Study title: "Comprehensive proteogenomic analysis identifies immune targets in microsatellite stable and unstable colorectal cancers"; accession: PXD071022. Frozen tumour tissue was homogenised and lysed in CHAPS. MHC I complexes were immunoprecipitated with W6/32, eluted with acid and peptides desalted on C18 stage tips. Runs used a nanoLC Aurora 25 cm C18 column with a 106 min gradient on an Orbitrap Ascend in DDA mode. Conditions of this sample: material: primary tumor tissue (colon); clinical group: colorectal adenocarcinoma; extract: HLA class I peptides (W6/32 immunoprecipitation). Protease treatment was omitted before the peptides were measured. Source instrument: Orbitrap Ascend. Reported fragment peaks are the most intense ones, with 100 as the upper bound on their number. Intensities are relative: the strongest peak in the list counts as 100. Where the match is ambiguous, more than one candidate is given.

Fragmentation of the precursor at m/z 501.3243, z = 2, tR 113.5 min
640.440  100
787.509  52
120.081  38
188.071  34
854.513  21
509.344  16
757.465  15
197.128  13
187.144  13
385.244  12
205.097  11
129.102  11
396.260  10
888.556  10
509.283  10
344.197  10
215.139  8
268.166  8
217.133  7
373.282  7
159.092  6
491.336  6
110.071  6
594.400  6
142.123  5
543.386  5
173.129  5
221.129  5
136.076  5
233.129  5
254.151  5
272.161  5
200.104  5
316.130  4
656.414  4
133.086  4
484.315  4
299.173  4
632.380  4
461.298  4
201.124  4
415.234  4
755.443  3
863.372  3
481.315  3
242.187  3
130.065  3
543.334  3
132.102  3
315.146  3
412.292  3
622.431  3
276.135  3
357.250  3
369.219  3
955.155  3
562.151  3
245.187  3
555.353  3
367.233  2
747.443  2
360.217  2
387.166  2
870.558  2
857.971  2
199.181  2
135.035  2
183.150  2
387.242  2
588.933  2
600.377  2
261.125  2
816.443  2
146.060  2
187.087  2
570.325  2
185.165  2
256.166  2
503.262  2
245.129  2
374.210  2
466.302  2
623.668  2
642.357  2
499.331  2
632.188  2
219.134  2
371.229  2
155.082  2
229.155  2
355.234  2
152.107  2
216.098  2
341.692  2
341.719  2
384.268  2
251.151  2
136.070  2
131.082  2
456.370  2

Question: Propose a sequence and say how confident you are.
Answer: ITFPGIKLI, 0.99

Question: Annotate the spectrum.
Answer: y1 at 132.10 | y2 at 245.19 | y3 at 373.28 | y5 at 543.39 | y6 at 640.44 | y7 at 787.51 | y8 at 888.56 | b2 at 215.14 | b7 at 757.47 | b2-H2O at 197.13 | b3-H2O at 344.20 | a2 at 187.14 | internal PG at 155.08 | internal FP-CO at 217.13 | internal IK at 242.19 | internal FP at 245.13 | internal PGI at 268.17 | internal PGIK at 396.26 | internal GIKL at 412.29 | internal FPGI at 415.23 | internal PGIKL at 509.34 | imm F at 120.08